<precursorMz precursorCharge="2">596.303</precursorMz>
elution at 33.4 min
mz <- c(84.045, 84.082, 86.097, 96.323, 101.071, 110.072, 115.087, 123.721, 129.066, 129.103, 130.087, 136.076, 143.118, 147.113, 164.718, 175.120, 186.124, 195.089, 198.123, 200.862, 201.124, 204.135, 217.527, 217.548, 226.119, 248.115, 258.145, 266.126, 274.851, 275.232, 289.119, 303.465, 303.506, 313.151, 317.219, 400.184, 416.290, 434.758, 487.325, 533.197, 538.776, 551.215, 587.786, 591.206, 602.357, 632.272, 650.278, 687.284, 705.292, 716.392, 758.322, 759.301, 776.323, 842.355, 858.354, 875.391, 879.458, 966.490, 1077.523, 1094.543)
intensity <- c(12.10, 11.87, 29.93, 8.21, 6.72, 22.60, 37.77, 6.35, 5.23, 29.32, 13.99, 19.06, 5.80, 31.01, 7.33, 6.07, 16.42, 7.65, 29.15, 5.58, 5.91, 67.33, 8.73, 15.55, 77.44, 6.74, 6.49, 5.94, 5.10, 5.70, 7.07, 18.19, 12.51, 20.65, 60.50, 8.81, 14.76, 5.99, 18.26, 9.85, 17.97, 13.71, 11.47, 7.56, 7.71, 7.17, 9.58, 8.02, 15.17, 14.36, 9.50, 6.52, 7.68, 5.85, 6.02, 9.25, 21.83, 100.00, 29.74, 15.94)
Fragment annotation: y1 at 147.113, y2 at 204.135, y3 at 317.219, y4 at 416.290, y5 at 487.325, y6 at 602.357, y7 at 716.392, y8 at 879.458, y9 at 966.490, y10 at 1094.543, b2 at 226.119, b3 at 313.151, b7 at 776.323, b8 at 875.391, y1-H2O at 129.103, y1-NH3 at 130.087, y2-H2O at 186.124, y10-NH3 at 1077.523, y10-H2O^2+ at 538.776, b7-NH3 at 759.301, a2 at 198.123, parent-NH3^2+ at 587.786, internal-NDAV at 400.184, imm. Q-NH3 at 84.045, imm. K-NH3 at 84.082, imm. L/I at 86.097, imm. Q at 101.071, imm. Y at 136.076
Possible identities: {"PQSYNDAVLGK": "99%"}
Elemental formula: C52H82N14O18
Monoisotopic mass: 1190.5932 Da
Explained intensity: 70%
Backbone bonds with an ion: 10 of 10
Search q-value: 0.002
Protein: Ubiquitin thioesterase Otu1 (Yod1, Q9VRJ9)
Protein positions: 194-204
Taxon: Drosophila melanogaster
Precursor neutral mass: 1190.591 Da
Order not fixed by the main ion series: none

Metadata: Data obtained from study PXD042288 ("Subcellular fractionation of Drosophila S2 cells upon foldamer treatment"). Sample from Drosophila melanogaster. The sample: material: cultured cells; medium: Schneider's Drosophila medium; time: 48 h. Proteolysis: trypsin. Fragment spectra were generated by HCD and measured on Q Exactive HF.